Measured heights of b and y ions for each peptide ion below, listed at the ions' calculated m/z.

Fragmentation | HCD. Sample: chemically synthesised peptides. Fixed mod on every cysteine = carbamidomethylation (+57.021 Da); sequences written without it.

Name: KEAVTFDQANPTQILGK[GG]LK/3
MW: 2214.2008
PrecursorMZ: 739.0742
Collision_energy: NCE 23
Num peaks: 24
147.113 140 y(1)
260.197 200 y(2)
428.250 250 b(4)
495.748 100 b(9)++
552.770 290 b(10)++
556.345 999 y(9)++
559.356 709 y(4)
613.367 170 y(10)++
651.820 270 b(12)++
672.440 589 y(5)
715.849 260 b(13)++
772.391 440 b(14)++
785.524 400 y(6)
791.393 140 b(7)
894.486 160 y(15)++
913.583 539 y(7)
919.452 140 b(8)
944.020 120 y(16)++
978.513 160 b(17)++
979.539 170 y(17)++
990.489 290 b(9)
1035.055 150 b(18)++
1104.532 679 b(10)
1111.683 559 y(9)

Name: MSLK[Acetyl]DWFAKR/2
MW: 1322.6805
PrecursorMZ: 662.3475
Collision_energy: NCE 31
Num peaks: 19
175.119 260 y(1)
219.080 230 b(2)
303.214 110 y(2)
332.164 40 b(3)
374.251 190 y(3)
496.769 340 y(7)++
502.269 70 b(4)
521.319 260 y(4)
553.311 609 y(8)++
596.827 659 y(9)++
617.296 90 b(5)
707.399 579 y(5)
803.376 30 b(6)
822.426 999 y(6)
950.444 10 b(7)
992.531 649 y(7)
1021.481 10 b(8)
1105.615 280 y(8)
1192.647 210 y(9)

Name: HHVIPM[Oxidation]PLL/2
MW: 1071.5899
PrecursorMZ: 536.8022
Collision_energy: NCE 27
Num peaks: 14
132.102 20 y(1)
245.186 20 y(2)
275.125 60 b(2)
292.669 80 b(5)++
342.239 280 y(3)
366.187 689 b(6)++
374.194 50 b(3)
414.713 220 b(7)++
471.255 110 b(8)++
487.278 370 b(4)
584.330 40 b(5)
586.327 140 y(5)
731.366 999 b(6)
941.503 30 b(8)

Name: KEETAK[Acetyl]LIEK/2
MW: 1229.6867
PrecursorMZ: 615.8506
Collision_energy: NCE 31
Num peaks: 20
147.113 279 y(1)
258.145 472 b(2)
276.155 419 y(2)
365.193 150 b(6)++
387.187 107 b(3)
389.239 236 y(3)
421.735 43 b(7)++
478.277 11 b(8)++
488.235 32 b(4)
502.324 247 y(4)
559.272 75 b(5)
672.429 183 y(5)
729.378 258 b(6)
743.466 247 y(6)
842.462 537 b(7)
844.514 451 y(7)
955.546 451 b(8)
973.556 913 y(8)
1084.589 279 b(9)
1102.599 999 y(9)

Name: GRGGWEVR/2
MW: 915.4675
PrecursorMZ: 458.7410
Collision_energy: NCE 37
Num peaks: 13
175.119 779 y(1)
214.130 110 b(2)
271.151 20 b(3)
274.187 999 y(2)
328.173 50 b(4)
403.230 100 y(3)
430.230 20 y(7)++
514.252 230 b(5)
589.309 60 y(4)
643.295 949 b(6)
646.331 130 y(5)
703.352 719 y(6)
742.363 80 b(7)

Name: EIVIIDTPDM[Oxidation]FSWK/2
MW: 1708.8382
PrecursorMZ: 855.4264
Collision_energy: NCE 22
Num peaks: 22
147.113 50 y(1)
243.134 430 b(2)
333.192 60 y(2)
342.202 999 b(3)
420.224 80 y(3)
455.286 869 b(4)
567.293 40 y(4)
568.370 330 b(5)
628.287 70 y(10)++
683.397 110 b(6)
684.829 130 y(11)++
714.328 30 y(5)
734.363 180 y(12)++
784.445 160 b(7)
829.355 10 y(6)
926.408 529 y(7)
1027.455 300 y(8)
1142.482 889 y(9)
1255.566 669 y(10)
1290.629 10 b(11)
1368.650 270 y(11)
1467.719 60 y(12)

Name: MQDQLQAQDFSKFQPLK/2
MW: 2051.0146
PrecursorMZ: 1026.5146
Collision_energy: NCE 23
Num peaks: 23
260.106 140 b(2)
357.250 999 y(3)
375.133 40 b(3)
485.308 150 y(4)
503.192 210 b(4)
616.276 310 b(5)
632.377 130 y(5)
744.334 280 b(6)
815.372 130 b(7)
839.452 719 y(14)++
847.504 140 y(7)
896.965 480 y(15)++
943.430 80 b(8)
953.462 360 b(16)++
994.572 350 y(8)
1058.457 250 b(9)
1109.599 200 y(9)
1237.658 250 y(10)
1308.695 430 y(11)
1420.653 50 b(12)
1436.753 320 y(12)
1549.837 120 y(13)
1695.780 230 b(14)

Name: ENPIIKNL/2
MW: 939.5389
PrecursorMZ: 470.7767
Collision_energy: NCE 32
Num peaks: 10
132.102 250 y(1)
244.093 440 b(2)
246.145 160 y(2)
341.146 50 b(3)
349.234 999 y(6)++
374.240 639 y(3)
454.230 80 b(4)
487.324 579 y(4)
600.408 220 y(5)
697.461 699 y(6)

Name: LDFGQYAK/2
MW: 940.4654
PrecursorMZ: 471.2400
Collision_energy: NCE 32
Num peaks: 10
147.113 300 y(1)
218.150 200 y(2)
229.118 559 b(2)
357.184 60 y(6)++
381.213 390 y(3)
509.272 90 y(4)
566.293 599 y(5)
713.362 999 y(6)
724.330 30 b(6)
828.389 719 y(7)

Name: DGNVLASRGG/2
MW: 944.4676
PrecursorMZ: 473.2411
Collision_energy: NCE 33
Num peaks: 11
133.061 10 y(2)
173.056 90 b(2)
287.099 490 b(3)
289.162 30 y(3)
376.194 170 y(4)
386.167 120 b(4)
447.231 729 y(5)
499.251 20 b(5)
560.315 999 y(6)
659.383 180 y(7)
773.426 20 y(8)